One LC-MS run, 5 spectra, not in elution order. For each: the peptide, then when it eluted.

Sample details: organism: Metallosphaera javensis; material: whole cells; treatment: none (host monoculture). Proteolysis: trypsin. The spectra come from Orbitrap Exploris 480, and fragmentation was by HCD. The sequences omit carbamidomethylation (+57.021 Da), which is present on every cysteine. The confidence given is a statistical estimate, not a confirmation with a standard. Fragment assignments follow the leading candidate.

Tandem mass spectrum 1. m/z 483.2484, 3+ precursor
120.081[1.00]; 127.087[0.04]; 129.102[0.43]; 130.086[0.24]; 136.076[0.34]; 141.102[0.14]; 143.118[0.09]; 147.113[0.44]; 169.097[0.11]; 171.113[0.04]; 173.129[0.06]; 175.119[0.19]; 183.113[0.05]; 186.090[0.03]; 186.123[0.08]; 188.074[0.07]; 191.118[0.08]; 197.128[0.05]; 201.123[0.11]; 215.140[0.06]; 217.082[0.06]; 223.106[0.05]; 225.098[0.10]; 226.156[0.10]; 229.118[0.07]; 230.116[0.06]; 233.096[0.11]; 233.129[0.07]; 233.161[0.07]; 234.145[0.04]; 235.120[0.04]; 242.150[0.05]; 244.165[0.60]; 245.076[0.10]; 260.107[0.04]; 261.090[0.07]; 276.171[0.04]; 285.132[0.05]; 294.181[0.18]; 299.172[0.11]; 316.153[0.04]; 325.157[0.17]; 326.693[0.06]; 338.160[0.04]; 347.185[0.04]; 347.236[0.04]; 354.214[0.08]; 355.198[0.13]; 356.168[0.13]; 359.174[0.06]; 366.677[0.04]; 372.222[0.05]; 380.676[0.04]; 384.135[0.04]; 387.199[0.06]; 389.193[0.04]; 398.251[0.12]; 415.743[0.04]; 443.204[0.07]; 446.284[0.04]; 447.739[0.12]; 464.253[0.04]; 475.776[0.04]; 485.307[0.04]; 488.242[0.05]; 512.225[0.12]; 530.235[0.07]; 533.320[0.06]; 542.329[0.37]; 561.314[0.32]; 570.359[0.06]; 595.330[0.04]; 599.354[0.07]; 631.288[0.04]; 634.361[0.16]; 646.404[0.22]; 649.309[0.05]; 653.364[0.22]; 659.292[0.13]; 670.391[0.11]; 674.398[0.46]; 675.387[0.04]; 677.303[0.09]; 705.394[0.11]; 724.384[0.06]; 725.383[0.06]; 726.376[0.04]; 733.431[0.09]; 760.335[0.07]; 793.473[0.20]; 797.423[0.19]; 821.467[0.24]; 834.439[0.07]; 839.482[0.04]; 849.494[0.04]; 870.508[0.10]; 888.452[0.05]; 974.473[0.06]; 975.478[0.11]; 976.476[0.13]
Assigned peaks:
immonium F	120.081
y(2)	244.165
y(1)	147.113
y(1)-H2O	129.102
y(5)	542.329
y(1)-NH3	130.086
y(6)-NH3	653.364
y(3)-NH3	355.198
b(6)-H2O	659.292
b(3)	356.168
b(5)-H2O	512.225
y(6)	670.391
int(QGL)	299.172
y(2)-H2O	226.156
b(6)	677.303
a(2)	191.118
y(3)-H2O	354.214
b(5)	530.235
b(7)-H2O	760.335
b(4)	443.204
a(6)	649.309
y(3)	372.222
b(3)-H2O	338.160
y(4)	485.307
b(7)-H2O²⁺	380.676
Peptide matches:
#1 AFHSSFTQGLQPK (0.99)
Retention time: 30.8 min

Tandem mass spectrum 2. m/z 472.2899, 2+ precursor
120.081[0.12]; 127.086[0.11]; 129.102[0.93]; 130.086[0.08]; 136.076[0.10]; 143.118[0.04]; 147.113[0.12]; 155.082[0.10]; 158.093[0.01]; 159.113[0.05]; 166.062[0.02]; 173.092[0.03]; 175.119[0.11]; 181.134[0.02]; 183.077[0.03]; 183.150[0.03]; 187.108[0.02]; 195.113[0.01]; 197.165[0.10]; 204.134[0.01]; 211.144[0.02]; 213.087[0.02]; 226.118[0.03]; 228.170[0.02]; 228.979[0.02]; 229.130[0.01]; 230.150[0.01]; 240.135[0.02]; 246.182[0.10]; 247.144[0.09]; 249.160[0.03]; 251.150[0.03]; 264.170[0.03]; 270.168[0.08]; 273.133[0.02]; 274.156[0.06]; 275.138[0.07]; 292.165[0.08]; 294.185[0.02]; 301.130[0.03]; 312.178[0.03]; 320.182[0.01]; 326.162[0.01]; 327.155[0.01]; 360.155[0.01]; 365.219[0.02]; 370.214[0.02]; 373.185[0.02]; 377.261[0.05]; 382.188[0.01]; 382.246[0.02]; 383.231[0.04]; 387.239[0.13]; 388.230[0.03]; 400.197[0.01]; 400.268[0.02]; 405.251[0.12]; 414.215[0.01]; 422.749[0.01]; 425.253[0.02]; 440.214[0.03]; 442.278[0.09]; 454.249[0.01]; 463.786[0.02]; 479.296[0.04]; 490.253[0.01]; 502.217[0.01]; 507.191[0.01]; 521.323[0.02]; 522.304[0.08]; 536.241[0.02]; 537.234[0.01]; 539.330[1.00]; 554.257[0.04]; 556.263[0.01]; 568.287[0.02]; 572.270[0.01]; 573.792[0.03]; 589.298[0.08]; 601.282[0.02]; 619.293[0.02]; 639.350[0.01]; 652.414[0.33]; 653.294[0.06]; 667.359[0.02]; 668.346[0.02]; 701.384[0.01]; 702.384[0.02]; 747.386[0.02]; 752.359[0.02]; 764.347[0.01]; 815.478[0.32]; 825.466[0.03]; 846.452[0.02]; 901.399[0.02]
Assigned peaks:
y(5)	539.330
y(6)	652.414
y(7)	815.478
b(3)-H2O	387.239
b(3)	405.251
y(1)	175.119
immonium Y	136.076
y(4)	442.278
y(5)-NH3	522.304
b(2)	292.165
y(5)²⁺	270.168
b(2)-NH3	275.138
b(2)-H2O	274.156
int(IP-CO)	183.150
a(2)	264.170
int(IP)	211.144
int(PPVA)	365.219
y(4)-NH3	425.253
y(2)-NH3	229.130
int(PP)	195.113
y(1)-NH3	158.093
Peptide matches:
#1 KYIPPVAR (0.99)
Retention time: 21.5 min

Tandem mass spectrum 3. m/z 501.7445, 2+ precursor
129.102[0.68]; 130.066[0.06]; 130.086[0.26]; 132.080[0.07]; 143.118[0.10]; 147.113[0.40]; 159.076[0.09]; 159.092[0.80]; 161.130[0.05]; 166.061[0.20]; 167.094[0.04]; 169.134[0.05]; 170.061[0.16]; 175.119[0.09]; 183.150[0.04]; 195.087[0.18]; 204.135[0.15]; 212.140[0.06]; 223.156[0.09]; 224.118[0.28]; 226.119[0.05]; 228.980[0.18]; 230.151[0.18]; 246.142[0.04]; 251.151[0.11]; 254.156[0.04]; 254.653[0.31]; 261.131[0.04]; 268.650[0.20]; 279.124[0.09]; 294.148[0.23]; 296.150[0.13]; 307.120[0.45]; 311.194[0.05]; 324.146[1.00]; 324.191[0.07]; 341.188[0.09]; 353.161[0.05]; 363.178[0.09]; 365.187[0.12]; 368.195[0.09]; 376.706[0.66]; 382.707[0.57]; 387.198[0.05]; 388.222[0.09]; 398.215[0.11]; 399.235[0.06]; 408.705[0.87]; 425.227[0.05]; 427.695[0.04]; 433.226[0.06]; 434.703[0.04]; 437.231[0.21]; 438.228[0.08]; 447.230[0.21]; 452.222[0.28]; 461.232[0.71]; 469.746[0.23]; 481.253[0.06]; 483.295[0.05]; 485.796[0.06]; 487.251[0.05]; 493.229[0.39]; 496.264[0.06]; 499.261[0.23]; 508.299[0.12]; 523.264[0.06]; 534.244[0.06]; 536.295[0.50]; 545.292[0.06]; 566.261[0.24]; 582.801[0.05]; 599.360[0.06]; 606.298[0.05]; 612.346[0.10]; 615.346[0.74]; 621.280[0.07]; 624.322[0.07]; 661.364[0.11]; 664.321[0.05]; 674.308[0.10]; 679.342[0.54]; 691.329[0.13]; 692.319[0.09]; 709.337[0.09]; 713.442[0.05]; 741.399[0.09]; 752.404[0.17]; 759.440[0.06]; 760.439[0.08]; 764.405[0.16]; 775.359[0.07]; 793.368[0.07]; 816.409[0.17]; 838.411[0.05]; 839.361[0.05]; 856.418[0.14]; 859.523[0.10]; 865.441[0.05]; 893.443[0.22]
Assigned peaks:
b(2)	324.146
y(7)²⁺	408.705
immonium W	159.092
y(6)-CH4SO	615.346
y(1)-H2O	129.102
y(7)-CH4SO²⁺	376.706
y(6)	679.342
y(1)	147.113
p-NH3²⁺	493.229
y(4)	452.222
y(1)-NH3	130.086
y(5)	566.261
p-CH4SO²⁺	469.746
y(2)	294.148
b(3)	437.231
y(2)-CH4SO	230.151
y(7)-CH4SO	752.404
y(7)	816.409
b(6)-H2O	691.329
a(2)	296.150
y(3)	365.187
b(6)-NH3	692.319
b(6)	709.337
y(4)-CH4SO	388.222
b(5)-NH3	621.280
b(4)-NH3	534.244
b(7)-NH3	839.361
Peptide matches:
#1 WHLNSAM[+15.9949]K (0.99)
Probable co-eluting peptide: IREHLDEITGHGK, 3+, precursor 502.27. Ions: y(2) 204.135, y(4) 398.215, b(3) 399.235, y(5) 499.261, b(4) 536.295, y(6) 612.346, b(6) 764.405, y(8) 856.418, b(7) 893.443
Retention time: 20.8 min

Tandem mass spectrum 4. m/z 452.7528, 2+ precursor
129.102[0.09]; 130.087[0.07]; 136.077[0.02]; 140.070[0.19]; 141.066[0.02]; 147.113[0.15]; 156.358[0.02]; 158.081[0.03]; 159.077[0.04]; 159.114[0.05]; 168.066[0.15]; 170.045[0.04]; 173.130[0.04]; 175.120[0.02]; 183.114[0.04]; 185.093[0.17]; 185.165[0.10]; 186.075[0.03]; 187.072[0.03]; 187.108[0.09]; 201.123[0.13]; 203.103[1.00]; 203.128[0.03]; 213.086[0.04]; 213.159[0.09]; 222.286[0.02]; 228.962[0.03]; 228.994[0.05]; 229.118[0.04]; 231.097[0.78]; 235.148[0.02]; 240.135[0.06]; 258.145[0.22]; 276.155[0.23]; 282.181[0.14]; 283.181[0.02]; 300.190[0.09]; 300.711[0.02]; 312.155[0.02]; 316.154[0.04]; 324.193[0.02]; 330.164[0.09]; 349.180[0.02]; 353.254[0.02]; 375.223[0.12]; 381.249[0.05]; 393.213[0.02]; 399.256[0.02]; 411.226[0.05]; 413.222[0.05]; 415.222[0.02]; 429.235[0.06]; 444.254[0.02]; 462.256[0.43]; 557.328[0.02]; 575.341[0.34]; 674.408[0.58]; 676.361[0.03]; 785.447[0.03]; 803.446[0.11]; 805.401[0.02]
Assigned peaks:
a(2)	203.103
b(2)	231.097
y(6)	674.408
y(4)	462.256
y(5)	575.341
y(2)	276.155
y(2)-H2O	258.145
y(1)	147.113
int(VIS-H2O)	282.181
int(IS)	201.123
y(3)	375.223
y(7)	803.446
int(VI-CO)	185.165
int(VI)	213.159
int(SV)	187.108
int(VIS)	300.190
y(1)-H2O	129.102
b(3)	330.164
y(1)-NH3	130.087
int(EVIS)	429.235
int(SV-CO)	159.114
int(IS-H2O)	183.114
int(EV)	229.118
int(IS-CO)	173.130
b(2)-H2O	213.086
y(7)-H2O	785.447
y(5)-H2O	557.328
b(3)-H2O	312.155
Peptide matches:
#1 TEVISVEK (0.99)
Retention time: 26.0 min

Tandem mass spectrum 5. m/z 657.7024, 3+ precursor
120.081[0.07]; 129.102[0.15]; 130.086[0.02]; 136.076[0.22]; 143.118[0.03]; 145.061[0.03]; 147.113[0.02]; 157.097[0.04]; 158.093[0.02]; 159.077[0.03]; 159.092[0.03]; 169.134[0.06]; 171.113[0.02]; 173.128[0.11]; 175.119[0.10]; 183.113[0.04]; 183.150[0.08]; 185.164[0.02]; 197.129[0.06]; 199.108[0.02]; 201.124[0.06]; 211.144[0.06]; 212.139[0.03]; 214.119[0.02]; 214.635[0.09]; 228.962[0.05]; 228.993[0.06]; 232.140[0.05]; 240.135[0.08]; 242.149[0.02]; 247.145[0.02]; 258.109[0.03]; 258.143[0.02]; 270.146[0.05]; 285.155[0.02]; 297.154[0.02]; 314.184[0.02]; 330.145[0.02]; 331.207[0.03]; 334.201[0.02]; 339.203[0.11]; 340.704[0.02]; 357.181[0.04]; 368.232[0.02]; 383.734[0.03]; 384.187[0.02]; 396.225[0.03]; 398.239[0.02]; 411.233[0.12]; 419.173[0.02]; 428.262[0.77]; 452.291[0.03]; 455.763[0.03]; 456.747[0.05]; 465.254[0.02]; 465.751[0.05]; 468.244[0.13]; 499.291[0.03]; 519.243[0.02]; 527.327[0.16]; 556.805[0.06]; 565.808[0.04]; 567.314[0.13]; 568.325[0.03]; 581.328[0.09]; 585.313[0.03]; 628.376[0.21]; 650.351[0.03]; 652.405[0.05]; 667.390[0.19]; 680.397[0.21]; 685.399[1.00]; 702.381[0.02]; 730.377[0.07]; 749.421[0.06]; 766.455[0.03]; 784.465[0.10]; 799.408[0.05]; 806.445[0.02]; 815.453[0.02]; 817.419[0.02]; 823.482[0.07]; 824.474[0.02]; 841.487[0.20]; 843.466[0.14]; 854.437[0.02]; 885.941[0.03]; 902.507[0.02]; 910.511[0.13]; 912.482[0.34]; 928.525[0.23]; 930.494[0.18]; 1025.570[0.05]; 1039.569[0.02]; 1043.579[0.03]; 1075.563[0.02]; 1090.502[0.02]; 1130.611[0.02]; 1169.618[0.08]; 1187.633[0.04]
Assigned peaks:
y(7)	685.399
y(4)	428.262
b(8)-H2O	912.482
y(10)	928.525
immonium Y	136.076
b(6)	680.397
y(6)	628.376
y(9)	841.487
y(7)-H2O	667.390
b(8)	930.494
y(5)	527.327
int(GV-CO)	129.102
b(7)	843.466
int(PIQEV)	567.314
int(PIQE)	468.244
y(10)-H2O	910.511
y(4)-NH3	411.233
int(SI-CO)	173.128
int(PIQ)	339.203
y(1)	175.119
y(8)	784.465
b(5)	581.328
y(4)²⁺	214.635
int(ISG-H2O)	240.135
a(2)	183.150
b(11)-H2O	1169.618
y(9)-H2O	823.482
int(PIQEVY)	730.377
int(VP-CO)	169.134
b(2)	211.144
int(VP)	197.129
int(SI)	201.124
y(2)	232.140
a(6)	652.405
b(9)-H2O	1025.570
b(11)	1187.633
int(GV)	157.097
int(SI-H2O)	183.113
b(9)	1043.579
int(QE)	258.109
int(SG)	145.061
b(4)	452.291
int(GT)	159.077
y(8)-H2O	766.455
y(10)-H2O²⁺	455.763
y(3)	331.207
y(8)-H2O²⁺	383.734
y(7)-H2O²⁺	334.201
int(ISG)	258.143
y(1)-NH3	158.093
int(GVG)	214.119
int(IQ)	242.149
b(10)	1130.611
y(3)-NH3	314.184
Peptide matches:
#1 LPIQEVYSISGVGTVPVGR (0.98)
Retention time: 66.5 min